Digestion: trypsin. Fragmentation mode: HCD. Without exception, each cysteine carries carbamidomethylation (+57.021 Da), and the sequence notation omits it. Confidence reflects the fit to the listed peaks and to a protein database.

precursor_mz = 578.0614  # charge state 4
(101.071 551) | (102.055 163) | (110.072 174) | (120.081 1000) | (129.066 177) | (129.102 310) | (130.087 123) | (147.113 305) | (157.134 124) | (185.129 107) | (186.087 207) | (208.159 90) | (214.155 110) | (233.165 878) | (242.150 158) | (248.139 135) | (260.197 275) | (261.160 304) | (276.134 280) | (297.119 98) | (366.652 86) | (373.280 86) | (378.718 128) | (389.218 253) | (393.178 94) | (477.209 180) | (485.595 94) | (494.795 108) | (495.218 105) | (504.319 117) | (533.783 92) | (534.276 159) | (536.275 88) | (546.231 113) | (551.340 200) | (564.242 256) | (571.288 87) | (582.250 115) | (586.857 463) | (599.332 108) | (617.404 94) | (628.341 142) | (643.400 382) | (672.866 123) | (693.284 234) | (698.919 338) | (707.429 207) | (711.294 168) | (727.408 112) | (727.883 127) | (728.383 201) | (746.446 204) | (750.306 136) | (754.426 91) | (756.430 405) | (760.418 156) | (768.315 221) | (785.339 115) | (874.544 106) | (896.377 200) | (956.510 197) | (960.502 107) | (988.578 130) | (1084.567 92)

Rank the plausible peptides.
ELHDSEGQQLALNKEIMILK - firm, 99%

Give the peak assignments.
imm. Q 101.071, a1 102.055, imm. H 110.072, y1-18 129.102, y1-17 130.087, y1 147.113, int(LA-28) 157.134, int(LA) 185.129, int(GQ) 186.087, int(QL-28) 214.155, int(QL) 242.150, y2 260.197, y3 373.280, b4-18 477.209, y8^2 494.795, b4 495.218, y4 504.319, y9^2 551.340, b5-18 564.242, b5 582.250, y10^2 586.857, y5 617.404, y11^2 643.400, b6-18 693.284, y12-17^2 698.919, y12^2 707.429, b6 711.294, y6 746.446, b7-18 750.306, b7 768.315, y7 874.544, b8 896.377, y17-18^2 956.510, y8 988.578

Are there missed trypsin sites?
1, on the C-terminal side of K14.

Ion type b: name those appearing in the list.
b4, b5, b6, b7 and b8.

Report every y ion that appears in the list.
y1, y2, y3, y4, y5, y6, y7, y8, y9, y10, y11 and y12.

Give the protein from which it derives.
Serine/threonine-protein kinase MRCK alpha (CDC42BPA, Q5VT25), residues 721 to 740.